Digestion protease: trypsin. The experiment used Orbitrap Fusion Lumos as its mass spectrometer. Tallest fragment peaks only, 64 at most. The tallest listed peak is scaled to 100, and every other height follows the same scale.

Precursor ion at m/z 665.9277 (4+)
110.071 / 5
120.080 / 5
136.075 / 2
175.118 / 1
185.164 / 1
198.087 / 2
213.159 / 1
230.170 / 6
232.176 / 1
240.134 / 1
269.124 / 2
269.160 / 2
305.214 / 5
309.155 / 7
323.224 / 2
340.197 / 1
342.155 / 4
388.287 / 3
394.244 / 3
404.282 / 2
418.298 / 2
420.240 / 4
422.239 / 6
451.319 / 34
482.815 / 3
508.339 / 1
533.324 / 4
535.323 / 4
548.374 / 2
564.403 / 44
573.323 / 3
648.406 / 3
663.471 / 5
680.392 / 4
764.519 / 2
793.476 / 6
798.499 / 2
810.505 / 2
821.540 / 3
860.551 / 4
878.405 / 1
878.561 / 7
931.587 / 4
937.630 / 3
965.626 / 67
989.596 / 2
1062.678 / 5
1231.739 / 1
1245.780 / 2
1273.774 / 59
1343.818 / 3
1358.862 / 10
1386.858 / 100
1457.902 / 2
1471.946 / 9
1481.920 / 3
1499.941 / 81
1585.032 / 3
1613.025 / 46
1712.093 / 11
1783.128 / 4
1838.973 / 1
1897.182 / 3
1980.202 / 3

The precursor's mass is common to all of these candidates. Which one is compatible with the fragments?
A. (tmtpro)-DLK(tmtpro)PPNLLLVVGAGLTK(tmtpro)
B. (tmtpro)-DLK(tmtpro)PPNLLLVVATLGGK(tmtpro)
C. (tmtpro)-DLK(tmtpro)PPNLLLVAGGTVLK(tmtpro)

Option C.

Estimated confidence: 99%
Peak assignments: int LV-CO at 185.164; int LV at 213.159; whole tag at 305.214; int PPN at 309.155; b(1) at 420.240; int PPNL at 422.239; y(1) at 451.319; b(2) at 533.324; int PPNLL at 535.323; y(2) at 564.403; int PPNLLL at 648.406; y(3) at 663.471; y(4) at 764.519; b(9)-NH3²⁺ at 798.499; y(5) at 821.540; y(6)-H2O at 860.551; y(6) at 878.561; y(7)-H2O at 931.587; a(3) at 937.630; b(3) at 965.626; b(4) at 1062.678; a(6) at 1245.780; b(6) at 1273.774; a(7) at 1358.862; b(7) at 1386.858; a(8) at 1471.946; b(8)-H2O at 1481.920; b(8) at 1499.941; a(9) at 1585.032; b(9) at 1613.025; b(10) at 1712.093; b(11) at 1783.128; b(13) at 1897.182; b(14)-H2O at 1980.202